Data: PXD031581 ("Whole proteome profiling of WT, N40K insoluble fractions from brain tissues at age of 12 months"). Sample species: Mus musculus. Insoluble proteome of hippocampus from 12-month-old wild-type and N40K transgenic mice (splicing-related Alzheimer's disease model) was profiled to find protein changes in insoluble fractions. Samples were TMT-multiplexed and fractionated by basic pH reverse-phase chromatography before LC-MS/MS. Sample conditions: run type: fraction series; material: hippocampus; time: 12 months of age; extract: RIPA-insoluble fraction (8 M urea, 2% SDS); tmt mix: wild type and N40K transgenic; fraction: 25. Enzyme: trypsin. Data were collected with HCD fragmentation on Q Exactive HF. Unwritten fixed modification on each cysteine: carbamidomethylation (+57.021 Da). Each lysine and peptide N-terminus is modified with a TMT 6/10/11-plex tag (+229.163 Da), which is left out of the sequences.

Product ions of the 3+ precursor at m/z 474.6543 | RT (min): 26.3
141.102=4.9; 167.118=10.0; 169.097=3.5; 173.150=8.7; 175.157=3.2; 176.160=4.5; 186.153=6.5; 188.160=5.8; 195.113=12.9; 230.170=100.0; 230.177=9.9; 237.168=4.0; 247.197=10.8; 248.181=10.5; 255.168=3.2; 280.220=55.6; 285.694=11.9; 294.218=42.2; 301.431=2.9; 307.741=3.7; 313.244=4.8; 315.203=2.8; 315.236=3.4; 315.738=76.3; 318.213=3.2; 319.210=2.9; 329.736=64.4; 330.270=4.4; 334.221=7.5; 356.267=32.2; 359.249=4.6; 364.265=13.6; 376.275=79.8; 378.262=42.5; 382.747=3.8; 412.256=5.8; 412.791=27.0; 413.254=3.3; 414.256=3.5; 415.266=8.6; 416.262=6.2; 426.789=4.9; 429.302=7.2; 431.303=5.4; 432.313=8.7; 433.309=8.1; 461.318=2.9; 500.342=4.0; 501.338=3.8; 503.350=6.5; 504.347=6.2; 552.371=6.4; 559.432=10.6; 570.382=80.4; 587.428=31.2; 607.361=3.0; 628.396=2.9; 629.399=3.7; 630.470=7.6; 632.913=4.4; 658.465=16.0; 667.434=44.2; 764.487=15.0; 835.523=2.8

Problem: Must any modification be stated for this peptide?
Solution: No reportable modification.

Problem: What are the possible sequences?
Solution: KAPPPPK
Confidence: almost certain, 99%

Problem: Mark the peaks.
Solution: 376.275 is y1; 237.168 is y2 2+; 570.382 is y3; 285.694 is y3 2+; 667.434 is y4; 334.221 is y4 2+; 764.487 is y5; 382.747 is y5 2+; 835.523 is y6; 587.428 is b1; 294.218 is b1 2+; 658.465 is b2; 329.736 is b2 2+; 378.262 is b3 2+; 426.789 is b4 2+; 359.249 is y1-NH3; 552.371 is y3-H2O; 559.432 is a1; 630.470 is a2; 141.102 is internal AP-CO; 167.118 is internal PP-CO; 169.097 is internal AP; 195.113 is internal PP; 230.170 is cleaved tag

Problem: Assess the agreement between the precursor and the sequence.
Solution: The calculated m/z is 474.6531, so the error is +2.5 ppm.

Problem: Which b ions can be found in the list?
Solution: b1, b2, b3 and b4.